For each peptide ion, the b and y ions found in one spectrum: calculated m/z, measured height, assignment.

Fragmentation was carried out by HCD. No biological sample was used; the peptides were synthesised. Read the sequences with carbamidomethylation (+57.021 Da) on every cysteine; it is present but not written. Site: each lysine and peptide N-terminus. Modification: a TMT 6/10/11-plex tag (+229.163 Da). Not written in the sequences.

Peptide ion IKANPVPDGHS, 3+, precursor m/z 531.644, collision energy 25
1. 243.1088=10.0 = y2
2. 300.1302=31.0 = y3
3. 343.2543=1.0 = b1
4. 350.7597=2.0 = b2²⁺
5. 386.2783=3.0 = b3²⁺
6. 443.2997=34.0 = b4²⁺
7. 491.8261=8.0 = b5²⁺
8. 512.2100=30.0 = y5
9. 541.3604=100.0 = b6²⁺
10. 647.4002=52.0 = b8²⁺
11. 675.9109=42.0 = b9²⁺
12. 708.3311=3.0 = y7
13. 885.5922=1.0 = b4
14. 1081.7134=1.0 = b6

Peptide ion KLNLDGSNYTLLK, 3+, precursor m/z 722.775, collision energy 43
1. 294.2177=13.0 = b1²⁺
2. 350.7597=10.0 = b2²⁺
3. 376.2757=100.0 = y1
4. 407.7812=48.0 = b3²⁺
5. 464.3232=13.0 = b4²⁺
6. 489.3598=67.0 = y2
7. 521.8367=90.0 = b5²⁺
8. 550.3474=22.0 = b6²⁺
9. 587.4281=18.0 = b1
10. 593.8635=27.0 = b7²⁺
11. 602.4438=34.0 = y3
12. 650.8849=45.0 = b8²⁺
13. 700.5121=5.0 = b2
14. 703.4915=29.0 = y4
15. 732.4166=9.0 = b9²⁺
16. 782.9404=3.0 = b10²⁺
17. 814.5551=9.0 = b3
18. 866.5549=7.0 = y5
19. 927.6392=1.0 = b4
20. 980.5978=2.0 = y6
21. 1042.6661=9.0 = b5
22. 1099.6876=2.0 = b6
23. 1124.6512=5.0 = y8
24. 1186.7196=2.0 = b7
25. 1300.7626=3.0 = b8

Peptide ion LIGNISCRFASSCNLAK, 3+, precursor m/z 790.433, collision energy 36
1. 343.2543=59.0 = b1
2. 376.2757=100.0 = y1
3. 447.3128=37.0 = y2
4. 456.3383=26.0 = b2
5. 513.3598=8.0 = b3
6. 560.3969=14.0 = y3
7. 572.3289=15.0 = b8²⁺
8. 627.4027=19.0 = b4
9. 674.4398=12.0 = y4
10. 691.8742=6.0 = y10²⁺
11. 740.4868=21.0 = b5
12. 815.4056=14.0 = y12²⁺
13. 827.5188=11.0 = b6
14. 834.4705=12.0 = y5
15. 871.9476=7.0 = y13²⁺
16. 905.4505=22.0 = b14²⁺
17. 921.5025=15.0 = y6
18. 957.4798=41.0 = y15²⁺
19. 961.9926=13.0 = b15²⁺
20. 987.5494=8.0 = b7
21. 997.5111=17.0 = b16²⁺
22. 1008.5345=18.0 = y7
23. 1014.0219=38.0 = y16²⁺
24. 1079.5717=15.0 = y8
25. 1226.6400=14.0 = y9

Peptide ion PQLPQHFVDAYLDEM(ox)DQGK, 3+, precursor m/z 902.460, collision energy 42
1. 376.2757=49.0 = y1
2. 433.2972=30.0 = y2
3. 455.2816=47.0 = b2
4. 465.7716=45.0 = b6²⁺
5. 539.3058=19.0 = b7²⁺
6. 561.3558=27.0 = y3
7. 568.3656=85.0 = b3
8. 588.8400=5.0 = b8²⁺
9. 646.3535=25.0 = b9²⁺
10. 665.4184=5.0 = b4
11. 676.3827=12.0 = y4
12. 681.8720=5.0 = b10²⁺
13. 793.4769=100.0 = b5
14. 930.5359=8.0 = b6

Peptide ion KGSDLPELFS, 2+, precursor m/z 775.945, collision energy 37
1. 253.1183=15.9 = y2
2. 480.2999=47.7 = b5²⁺
3. 528.8263=25.0 = b6²⁺
4. 587.4281=6.8 = b1
5. 593.3476=100.0 = b7²⁺
6. 649.8896=15.9 = b8²⁺
7. 846.5085=31.8 = b4
8. 959.5926=9.1 = b5
9. 1185.6880=6.8 = b7

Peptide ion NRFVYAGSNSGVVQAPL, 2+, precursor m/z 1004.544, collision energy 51
1. 132.1019=1.0 = y1
2. 229.1547=100.0 = y2
3. 344.2131=26.0 = b1
4. 500.3142=15.0 = b2
5. 562.8062=14.0 = b8²⁺
6. 619.8276=25.0 = b9²⁺
7. 647.3827=5.0 = b3
8. 663.3436=6.0 = b10²⁺
9. 691.8544=2.0 = b11²⁺
10. 746.4510=5.0 = b4
11. 909.5144=5.0 = b5
12. 980.5515=3.0 = b6
13. 1037.5730=5.0 = b7
14. 1124.6050=2.0 = b8
15. 1382.7014=3.0 = b11

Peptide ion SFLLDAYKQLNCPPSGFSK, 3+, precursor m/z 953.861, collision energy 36
1. 317.2022=14.8 = b1
2. 376.2757=28.4 = y1
3. 426.2448=3.7 = y6²⁺
4. 463.3078=17.3 = y2
5. 464.2707=16.1 = b2
6. 474.7712=25.9 = y7²⁺
7. 577.3547=21.0 = b3
8. 610.3762=6.2 = y3
9. 667.3976=14.8 = y4
10. 690.4388=11.1 = b4
11. 698.9156=18.5 = b8²⁺
12. 754.4297=9.9 = y5
13. 762.9449=29.6 = b9²⁺
14. 805.4657=44.4 = b5
15. 819.4870=14.8 = b10²⁺
16. 851.4824=30.9 = y6
17. 876.5028=40.7 = b6
18. 911.0083=11.1 = y12²⁺
19. 948.5352=100.0 = y7
20. 956.5238=27.1 = b12²⁺
21. 992.5400=3.7 = y13²⁺
22. 1028.0585=16.1 = y14²⁺
23. 1039.5662=9.9 = b7
24. 1085.5720=6.2 = y15²⁺
25. 1097.0925=2.5 = b15²⁺
26. 1108.5658=16.1 = y8
27. 1142.1140=4.9 = y16²⁺
28. 1198.6560=3.7 = y17²⁺
29. 1199.1375=4.9 = b17²⁺
30. 1222.6088=13.6 = y9
31. 1272.1903=3.7 = y18²⁺
32. 1335.6929=7.4 = y10
33. 1396.8241=3.7 = b8
34. 1463.7515=3.7 = y11
35. 1752.0096=6.2 = b11

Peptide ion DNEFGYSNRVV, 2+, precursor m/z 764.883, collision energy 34
1. 118.0863=3.0 = y1
2. 217.1547=14.0 = y2
3. 345.1971=100.0 = b1
4. 373.2558=14.0 = y3
5. 459.2401=29.0 = b2
6. 487.2987=9.0 = y4
7. 574.3307=10.0 = y5
8. 588.2827=62.0 = b3
9. 656.8096=62.0 = b9²⁺
10. 706.3438=12.0 = b10²⁺
11. 735.3511=32.0 = b4
12. 737.3940=5.0 = y6
13. 792.3726=54.0 = b5
14. 794.4155=17.0 = y7
15. 941.4839=24.0 = y8
16. 955.4359=24.0 = b6
17. 1042.4679=10.0 = b7
18. 1070.5265=7.0 = y9
19. 1156.5109=9.0 = b8
20. 1184.5695=33.0 = y10

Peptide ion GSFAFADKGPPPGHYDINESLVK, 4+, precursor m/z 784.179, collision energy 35
1. 376.2757=65.5 = y1
2. 475.3441=34.5 = y2
3. 588.4282=20.7 = y3
4. 592.3292=10.3 = b4
5. 608.9981=27.6 = b14³⁺
6. 641.8635=17.2 = b8²⁺
7. 663.3525=10.3 = b15³⁺
8. 670.3741=65.5 = b9²⁺
9. 675.4603=31.0 = y4
10. 701.6948=100.0 = b16³⁺
11. 718.9006=24.1 = b10²⁺
12. 723.8931=10.3 = y10²⁺
13. 739.3976=24.1 = b5
14. 767.4269=17.2 = b11²⁺
15. 777.4039=24.1 = b18³⁺
16. 804.5028=20.7 = y5
17. 810.4348=6.9 = b6
18. 820.4180=13.8 = b19³⁺
19. 844.4641=48.3 = b13²⁺
20. 849.4287=10.3 = b20³⁺
21. 897.9830=6.9 = y14²⁺
22. 912.9935=10.3 = b14²⁺
23. 918.5458=31.0 = y6
24. 925.4617=17.2 = b7
25. 1031.6299=13.8 = y7
26. 1052.0387=10.3 = b16²⁺
27. 1146.6567=17.2 = y8
28. 1309.7201=10.3 = y9

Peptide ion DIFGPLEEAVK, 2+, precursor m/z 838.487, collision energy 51
1. 345.1971=100.0 = b1
2. 376.2757=11.0 = y1
3. 458.2812=17.0 = b2
4. 459.2789=2.0 = y6²⁺
5. 475.3441=4.0 = y2
6. 546.3813=3.0 = y3
7. 605.3496=8.0 = b3
8. 662.3711=10.0 = b4
9. 675.4238=1.0 = y4
10. 759.4238=2.0 = b5
11. 872.5079=1.0 = b6

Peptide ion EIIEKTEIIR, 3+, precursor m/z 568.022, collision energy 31
1. 175.1190=42.0 = y1
2. 288.2030=2.0 = y2
3. 359.2128=12.0 = b1
4. 401.2871=14.0 = y3
5. 472.2969=8.0 = b2
6. 494.8213=14.0 = y6²⁺
7. 530.3297=6.0 = y4
8. 536.3444=9.0 = b5²⁺
9. 559.3425=6.0 = y7²⁺
10. 585.3809=6.0 = b3
11. 586.8682=12.0 = b6²⁺
12. 615.8846=12.0 = y8²⁺
13. 631.3774=2.0 = y5
14. 651.3895=100.0 = b7²⁺
15. 672.4266=24.0 = y9²⁺
16. 707.9315=86.0 = b8²⁺
17. 714.4235=8.0 = b4
18. 764.4736=57.0 = b9²⁺

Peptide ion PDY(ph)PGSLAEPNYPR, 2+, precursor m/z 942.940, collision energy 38
1. 175.1190=10.0 = y1
2. 272.1717=22.0 = y2
3. 435.2350=11.0 = y3
4. 442.2499=100.0 = b2
5. 549.2780=2.0 = y4
6. 646.3307=89.0 = y5
7. 685.2796=27.0 = b3
8. 775.3734=7.0 = y6
9. 782.3323=1.0 = b4
10. 839.3538=5.0 = b5
11. 846.4105=11.0 = y7
12. 926.3858=2.0 = b6
13. 959.4945=6.0 = y8
14. 1039.4698=4.0 = b7
15. 1046.5265=5.0 = y9
16. 1103.5480=3.0 = y10
17. 1110.5070=9.0 = b8
18. 1200.6007=28.0 = y11
19. 1239.5496=18.0 = b9
20. 1443.6304=11.0 = y12
21. 1450.6453=2.0 = b11

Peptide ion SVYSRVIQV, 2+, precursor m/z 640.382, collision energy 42
1. 118.0863=8.3 = y1
2. 246.1448=18.8 = y2
3. 317.2022=68.8 = b1
4. 411.7372=97.9 = b5²⁺
5. 416.2707=100.0 = b2
6. 461.2714=25.0 = b6²⁺
7. 517.8134=27.1 = b7²⁺
8. 579.3340=95.8 = b3
9. 581.8427=25.0 = b8²⁺
10. 614.3984=8.3 = y5
11. 666.3660=35.4 = b4
12. 701.4304=18.8 = y6
13. 822.4671=8.3 = b5
14. 864.4938=33.3 = y7
15. 963.5622=29.2 = y8

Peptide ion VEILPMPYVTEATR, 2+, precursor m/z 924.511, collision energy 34
1. 175.1190=12.0 = y1
2. 276.1666=2.0 = y2
3. 329.2386=34.0 = b1
4. 347.2037=15.0 = y3
5. 458.2812=75.0 = b2
6. 476.2463=3.0 = y4
7. 571.3653=74.0 = b3
8. 577.2940=3.0 = y5
9. 676.3624=3.0 = y6
10. 684.4493=89.0 = b4
11. 781.5021=4.0 = b5
12. 912.5426=29.0 = b6
13. 936.4785=17.0 = y8
14. 1067.5190=5.0 = y9
15. 1164.5718=100.0 = y10
16. 1172.6587=5.0 = b8
17. 1271.7271=4.0 = b9
18. 1277.6559=30.0 = y11
19. 1390.7399=17.0 = y12
20. 1519.7825=19.0 = y13
21. 1673.9022=2.0 = b13